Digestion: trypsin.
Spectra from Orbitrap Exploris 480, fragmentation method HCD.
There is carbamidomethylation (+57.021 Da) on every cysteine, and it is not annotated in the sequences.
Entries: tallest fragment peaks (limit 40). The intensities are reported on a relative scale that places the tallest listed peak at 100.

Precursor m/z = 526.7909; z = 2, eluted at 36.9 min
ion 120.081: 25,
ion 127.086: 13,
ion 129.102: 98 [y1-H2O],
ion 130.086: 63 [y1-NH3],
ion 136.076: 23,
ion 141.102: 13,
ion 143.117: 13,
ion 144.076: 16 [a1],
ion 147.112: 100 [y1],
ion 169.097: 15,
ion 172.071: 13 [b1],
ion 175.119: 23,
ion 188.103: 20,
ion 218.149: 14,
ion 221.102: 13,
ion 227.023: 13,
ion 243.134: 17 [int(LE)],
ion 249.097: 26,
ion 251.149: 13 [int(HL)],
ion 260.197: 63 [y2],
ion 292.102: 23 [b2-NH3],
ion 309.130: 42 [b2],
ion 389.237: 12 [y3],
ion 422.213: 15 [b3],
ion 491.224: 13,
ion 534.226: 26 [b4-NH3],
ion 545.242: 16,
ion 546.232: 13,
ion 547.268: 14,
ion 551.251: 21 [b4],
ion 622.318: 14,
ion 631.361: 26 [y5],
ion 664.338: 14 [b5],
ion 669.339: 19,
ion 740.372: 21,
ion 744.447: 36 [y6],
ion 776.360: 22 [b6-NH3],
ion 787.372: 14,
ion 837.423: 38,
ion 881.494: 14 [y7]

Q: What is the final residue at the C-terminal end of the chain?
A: That is lysine (K).

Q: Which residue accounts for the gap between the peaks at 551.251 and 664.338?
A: The spacing of 113.087 matches leucine or isoleucine (L/I), whose residue mass is 113.084.

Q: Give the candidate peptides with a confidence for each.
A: [+43.0058]-QHLEIELK
Probability: 0.90

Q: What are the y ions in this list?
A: y1, y2, y3, y5, y6 and y7.

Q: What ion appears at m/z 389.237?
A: The peak at m/z 389.237 is assigned to y3, which represents the last 3 residues (ELK), charge 1+.

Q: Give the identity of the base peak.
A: Peak m/z 147.112 -> y1: the last residue (K), charge 1+.